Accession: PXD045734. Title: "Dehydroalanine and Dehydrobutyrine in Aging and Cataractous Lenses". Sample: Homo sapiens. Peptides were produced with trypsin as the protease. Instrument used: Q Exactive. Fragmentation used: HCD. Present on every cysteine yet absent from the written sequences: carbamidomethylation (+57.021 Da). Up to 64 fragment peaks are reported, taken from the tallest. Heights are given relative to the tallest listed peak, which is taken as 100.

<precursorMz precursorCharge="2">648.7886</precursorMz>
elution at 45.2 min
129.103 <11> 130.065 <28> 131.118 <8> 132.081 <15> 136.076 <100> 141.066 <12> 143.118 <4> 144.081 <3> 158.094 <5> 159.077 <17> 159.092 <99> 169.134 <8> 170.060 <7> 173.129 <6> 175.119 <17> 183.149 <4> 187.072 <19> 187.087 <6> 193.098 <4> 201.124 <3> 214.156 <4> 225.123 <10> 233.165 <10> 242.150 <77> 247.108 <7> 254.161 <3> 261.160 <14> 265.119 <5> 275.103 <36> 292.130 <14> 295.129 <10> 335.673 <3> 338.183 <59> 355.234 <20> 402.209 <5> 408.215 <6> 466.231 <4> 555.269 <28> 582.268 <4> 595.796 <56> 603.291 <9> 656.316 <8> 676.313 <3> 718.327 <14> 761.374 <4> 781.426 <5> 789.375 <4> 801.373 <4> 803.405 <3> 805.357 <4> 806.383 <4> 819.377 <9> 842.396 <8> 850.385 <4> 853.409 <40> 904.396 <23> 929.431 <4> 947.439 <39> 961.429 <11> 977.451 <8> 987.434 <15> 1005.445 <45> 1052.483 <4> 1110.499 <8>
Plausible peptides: {"GEYPRWDSWT": 0.80, "none of these": 0.20}
Matched peaks: 136.076 is Imm-Y; 159.077 is a(2); 159.092 is Imm-W; 187.072 is b(2); 555.269 is internal PRWD; 603.291 is b(5); 761.374 is a(6); 789.375 is b(6); 850.385 is y(6); 904.396 is b(7); 929.431 is y(7)-18; 947.439 is y(7); 1110.499 is y(8)